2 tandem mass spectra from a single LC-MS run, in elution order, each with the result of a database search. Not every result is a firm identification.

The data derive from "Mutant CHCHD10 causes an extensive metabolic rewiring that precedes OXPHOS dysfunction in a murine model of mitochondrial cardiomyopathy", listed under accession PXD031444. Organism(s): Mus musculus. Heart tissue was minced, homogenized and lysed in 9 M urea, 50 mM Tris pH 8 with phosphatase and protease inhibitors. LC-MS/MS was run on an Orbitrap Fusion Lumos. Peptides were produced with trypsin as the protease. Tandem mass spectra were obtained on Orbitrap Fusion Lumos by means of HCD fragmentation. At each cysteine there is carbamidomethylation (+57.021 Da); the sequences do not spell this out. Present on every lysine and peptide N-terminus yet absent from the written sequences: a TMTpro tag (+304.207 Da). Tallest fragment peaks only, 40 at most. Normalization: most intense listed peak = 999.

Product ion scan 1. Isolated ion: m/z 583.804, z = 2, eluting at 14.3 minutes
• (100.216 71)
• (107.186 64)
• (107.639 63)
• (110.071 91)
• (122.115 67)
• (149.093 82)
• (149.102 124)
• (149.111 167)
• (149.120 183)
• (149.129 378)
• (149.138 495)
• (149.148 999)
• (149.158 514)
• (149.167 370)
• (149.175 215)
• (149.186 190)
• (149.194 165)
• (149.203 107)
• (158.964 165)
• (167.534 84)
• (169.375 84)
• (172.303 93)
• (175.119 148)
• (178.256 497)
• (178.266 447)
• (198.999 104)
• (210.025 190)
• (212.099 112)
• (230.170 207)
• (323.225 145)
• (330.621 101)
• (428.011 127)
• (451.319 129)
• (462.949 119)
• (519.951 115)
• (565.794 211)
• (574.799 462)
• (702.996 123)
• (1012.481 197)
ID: no confident match
Observed mass: 1165.593 Da

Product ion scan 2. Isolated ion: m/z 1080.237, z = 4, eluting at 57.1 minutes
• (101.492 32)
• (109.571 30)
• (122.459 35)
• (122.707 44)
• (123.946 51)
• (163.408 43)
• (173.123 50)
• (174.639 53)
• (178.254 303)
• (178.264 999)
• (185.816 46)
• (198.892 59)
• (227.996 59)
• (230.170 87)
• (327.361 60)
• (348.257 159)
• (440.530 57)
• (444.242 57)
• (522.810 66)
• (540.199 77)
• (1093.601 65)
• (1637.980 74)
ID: no confident match
Observed mass: 4316.919 Da